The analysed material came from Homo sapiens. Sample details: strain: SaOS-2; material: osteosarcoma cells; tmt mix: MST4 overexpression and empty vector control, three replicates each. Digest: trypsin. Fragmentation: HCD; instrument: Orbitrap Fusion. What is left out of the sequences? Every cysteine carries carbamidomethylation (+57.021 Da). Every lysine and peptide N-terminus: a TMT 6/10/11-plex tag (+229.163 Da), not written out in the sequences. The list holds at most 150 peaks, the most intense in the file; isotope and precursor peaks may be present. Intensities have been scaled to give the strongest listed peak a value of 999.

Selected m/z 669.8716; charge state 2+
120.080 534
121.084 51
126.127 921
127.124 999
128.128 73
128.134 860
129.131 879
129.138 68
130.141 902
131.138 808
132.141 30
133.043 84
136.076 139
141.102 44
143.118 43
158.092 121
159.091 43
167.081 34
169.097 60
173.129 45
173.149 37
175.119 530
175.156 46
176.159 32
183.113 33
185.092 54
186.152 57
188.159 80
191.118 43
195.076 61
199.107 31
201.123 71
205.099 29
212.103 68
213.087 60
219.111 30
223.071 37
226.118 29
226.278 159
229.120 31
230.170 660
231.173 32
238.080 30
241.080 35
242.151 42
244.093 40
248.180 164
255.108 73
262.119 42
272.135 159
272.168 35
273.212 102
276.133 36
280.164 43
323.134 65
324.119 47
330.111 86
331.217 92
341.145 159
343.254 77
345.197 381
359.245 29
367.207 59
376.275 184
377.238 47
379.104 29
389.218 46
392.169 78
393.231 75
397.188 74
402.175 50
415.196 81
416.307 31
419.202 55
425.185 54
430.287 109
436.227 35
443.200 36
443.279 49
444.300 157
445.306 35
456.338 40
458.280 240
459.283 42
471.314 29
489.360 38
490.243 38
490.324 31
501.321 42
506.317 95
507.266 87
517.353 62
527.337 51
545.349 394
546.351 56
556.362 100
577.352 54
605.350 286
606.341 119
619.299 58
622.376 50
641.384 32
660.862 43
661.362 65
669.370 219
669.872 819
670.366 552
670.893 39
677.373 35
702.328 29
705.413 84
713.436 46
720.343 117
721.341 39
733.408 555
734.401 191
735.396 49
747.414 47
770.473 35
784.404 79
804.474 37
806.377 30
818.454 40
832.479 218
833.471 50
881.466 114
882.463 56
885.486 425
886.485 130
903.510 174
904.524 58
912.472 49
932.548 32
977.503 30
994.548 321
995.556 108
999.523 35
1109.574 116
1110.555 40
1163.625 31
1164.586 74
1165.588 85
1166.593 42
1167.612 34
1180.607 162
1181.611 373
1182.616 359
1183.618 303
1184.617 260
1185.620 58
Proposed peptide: DLFQVAFNR
Certainty: almost certain
Intensity explained: 58% | Protein's organism: Homo sapiens | Precursor neutral mass: 1337.729 Da
Labelled peaks:
- y1, 175.119
- y3, 436.227
- y4, 507.266
- y5, 606.341
- y6, 734.401
- y7, 881.466
- y8, 994.548
- b1, 345.197
- b2, 458.280
- b3, 605.350
- b4, 733.408
- b5, 832.479
- b6, 903.510
- y1-17, 158.092
- y2-17, 272.135
- y3-17, 419.202
- y4-17, 490.243
- a2, 430.287
- a3, 577.352
- a4, 705.413
- precursor-18^2+, 660.862
- precursor-17^2+, 661.362
- precursor^2+, 669.872
- internal AF-28, 191.118
- internal AF, 219.111
- internal FN, 262.119
- internal FQ, 276.133
- internal LFQ, 389.218
- F immonium, 120.080
- tag ion, 230.170
- reporter, 126.127
- reporter, 127.124
- reporter, 128.128
- reporter, 128.134
- reporter, 129.131
- reporter, 129.138
- reporter, 130.141
- reporter, 131.138
- F immonium isotope, 121.084
- reporter isotope, 132.141
- tag ion isotope, 231.173
- b2 isotope, 459.283
- y7 isotope, 882.463
- y8 isotope, 995.556